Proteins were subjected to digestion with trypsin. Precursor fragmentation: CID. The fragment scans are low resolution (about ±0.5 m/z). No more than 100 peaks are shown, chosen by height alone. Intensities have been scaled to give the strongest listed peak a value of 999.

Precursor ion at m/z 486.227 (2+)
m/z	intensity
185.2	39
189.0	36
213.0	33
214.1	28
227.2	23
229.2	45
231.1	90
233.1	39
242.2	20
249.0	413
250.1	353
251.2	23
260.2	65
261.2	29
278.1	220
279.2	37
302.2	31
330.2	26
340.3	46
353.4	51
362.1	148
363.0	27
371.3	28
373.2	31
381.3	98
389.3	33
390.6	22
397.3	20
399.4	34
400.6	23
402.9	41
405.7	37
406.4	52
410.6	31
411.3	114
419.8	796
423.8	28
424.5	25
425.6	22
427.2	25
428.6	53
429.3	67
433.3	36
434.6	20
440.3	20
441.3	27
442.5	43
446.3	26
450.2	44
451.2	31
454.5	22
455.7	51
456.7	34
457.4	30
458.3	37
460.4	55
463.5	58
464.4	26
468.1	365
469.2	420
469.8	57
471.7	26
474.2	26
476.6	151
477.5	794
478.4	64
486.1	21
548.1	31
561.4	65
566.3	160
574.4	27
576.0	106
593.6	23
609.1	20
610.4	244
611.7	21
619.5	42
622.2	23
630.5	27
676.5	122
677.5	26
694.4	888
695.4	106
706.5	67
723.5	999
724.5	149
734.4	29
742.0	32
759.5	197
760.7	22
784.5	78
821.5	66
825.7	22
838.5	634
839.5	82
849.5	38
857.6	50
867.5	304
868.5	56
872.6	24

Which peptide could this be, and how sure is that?
1) NYKGFLDD (0.99)

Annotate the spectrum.
249.0 -> y2; 566.3 -> y5; 694.4 -> y6; 857.6 -> y7; 278.1 -> b2; 610.4 -> b5; 723.5 -> b6; 838.5 -> b7; 419.8 -> b7²⁺; 231.1 -> y2-H2O; 676.5 -> y6-H2O; 260.2 -> b2-H2O; 389.3 -> b3-NH3; 706.5 -> b6-NH3; 821.5 -> b7-NH3; 477.5 -> p-H2O²⁺; 677.5 -> y6-H2O iso1; 695.4 -> y6 iso1; 724.5 -> b6 iso1; 839.5 -> b7 iso1

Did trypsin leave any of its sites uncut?
Count: 1. Location: after K3.

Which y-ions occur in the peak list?
y2, y5, y6 and y7.

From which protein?
Protein translocase subunit SecY (secY, A0A1M5ZSD6, Butyrivibrio fibrisolvens), residues 432 to 439.